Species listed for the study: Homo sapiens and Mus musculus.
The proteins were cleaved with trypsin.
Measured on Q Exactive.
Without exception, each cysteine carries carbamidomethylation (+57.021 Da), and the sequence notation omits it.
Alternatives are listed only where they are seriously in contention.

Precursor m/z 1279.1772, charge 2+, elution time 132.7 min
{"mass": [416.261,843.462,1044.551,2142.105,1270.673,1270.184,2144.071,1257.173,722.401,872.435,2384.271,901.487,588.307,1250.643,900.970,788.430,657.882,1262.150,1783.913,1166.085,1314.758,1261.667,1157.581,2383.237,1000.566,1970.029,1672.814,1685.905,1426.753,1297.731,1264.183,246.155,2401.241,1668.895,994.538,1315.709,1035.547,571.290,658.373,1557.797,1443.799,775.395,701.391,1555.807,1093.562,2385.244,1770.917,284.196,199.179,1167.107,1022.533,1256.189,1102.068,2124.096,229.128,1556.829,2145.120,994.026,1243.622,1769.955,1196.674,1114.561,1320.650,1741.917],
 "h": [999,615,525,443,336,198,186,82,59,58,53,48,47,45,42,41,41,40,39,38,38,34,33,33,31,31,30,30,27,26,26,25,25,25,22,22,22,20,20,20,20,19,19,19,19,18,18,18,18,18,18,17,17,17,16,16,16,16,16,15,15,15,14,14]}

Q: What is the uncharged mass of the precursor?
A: Result 2556.340 Da; calc: (m/z − 1.00728) × 2.

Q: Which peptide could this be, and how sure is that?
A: ILGADTSVDLEETGRVLSIGDGIAR
Reliability: 99%

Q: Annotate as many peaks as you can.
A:
* 199.179 = a2
* 229.128 = y2-17
* 246.155 = y2
* 284.196 = b3
* 416.261 = y4
* 571.290 = y6-17
* 588.307 = y6
* 657.882 = y13(2+)
* 701.391 = y7
* 722.401 = y14(2+)
* 788.430 = y8
* 843.462 = y16(2+)
* 872.435 = b9
* 900.970 = y17(2+)
* 994.026 = y19(2+)
* 1000.566 = y10
* 1035.547 = y20-18(2+)
* 1044.551 = y20(2+)
* 1093.562 = y21-17(2+)
* 1102.068 = y21(2+)
* 1114.561 = b11
* 1157.581 = y23-17(2+)
* 1166.085 = y23(2+)
* 1196.674 = y12-17
* 1243.622 = b12
* 1270.184 = p-18(2+)
* 1270.673 = p-17(2+)
* 1297.731 = y13-17
* 1314.758 = y13
* 1426.753 = y14-17
* 1443.799 = y14
* 1555.807 = y15-17
* 1557.797 = b15
* 1668.895 = y16-17
* 1685.905 = y16
* 1769.955 = b17
* 1783.913 = y17-17
* 1970.029 = b19
* 2124.096 = b21-18
* 2142.105 = b21
* 2383.237 = b24

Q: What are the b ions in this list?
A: b3, b9, b11, b12, b15, b17, b19, b21 and b24.

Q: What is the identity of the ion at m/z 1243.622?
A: The ion at m/z 1243.622 is b12, corresponding to the first 12 residues (ILGADTSVDLEE), charge 1+.